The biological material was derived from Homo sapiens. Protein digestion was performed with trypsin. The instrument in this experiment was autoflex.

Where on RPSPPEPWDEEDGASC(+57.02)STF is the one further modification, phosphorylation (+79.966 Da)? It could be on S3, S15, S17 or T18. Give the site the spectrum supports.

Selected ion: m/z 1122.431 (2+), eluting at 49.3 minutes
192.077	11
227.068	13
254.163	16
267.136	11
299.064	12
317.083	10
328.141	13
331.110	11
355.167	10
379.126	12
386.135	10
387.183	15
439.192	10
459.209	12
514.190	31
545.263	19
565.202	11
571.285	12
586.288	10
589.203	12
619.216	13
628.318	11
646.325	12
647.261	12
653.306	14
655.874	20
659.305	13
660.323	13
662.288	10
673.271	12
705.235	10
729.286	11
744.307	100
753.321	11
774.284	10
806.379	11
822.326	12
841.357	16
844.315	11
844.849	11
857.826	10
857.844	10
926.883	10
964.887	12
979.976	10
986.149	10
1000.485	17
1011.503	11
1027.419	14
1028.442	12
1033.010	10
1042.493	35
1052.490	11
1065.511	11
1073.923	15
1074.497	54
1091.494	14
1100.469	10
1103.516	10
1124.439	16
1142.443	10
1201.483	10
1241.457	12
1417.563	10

S3 bears the modification, and the peptide is RPS(+79.97)PPEPWDEEDGASC(+57.02)STF. Ion(s) b6 at 744.307, b7 at 841.357 and b8 at 1027.419: match for S3, no match for S15. Agreement with y4 at 514.190, b6 at 744.307 and b7 at 841.357 is found for S3 but not for S17. Compatible with y4 at 514.190, b6 at 744.307 and b7 at 841.357: S3. Not compatible: T18.

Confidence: 0.99
Labelled peaks:
b6: 744.307
y4: 514.190
b7: 841.357
b9-H2O: 1124.439
b2: 254.163
b8: 1027.419
b6-H3PO4: 646.325
b14++: 822.326
y8: 844.315
y2: 267.136
y7: 729.286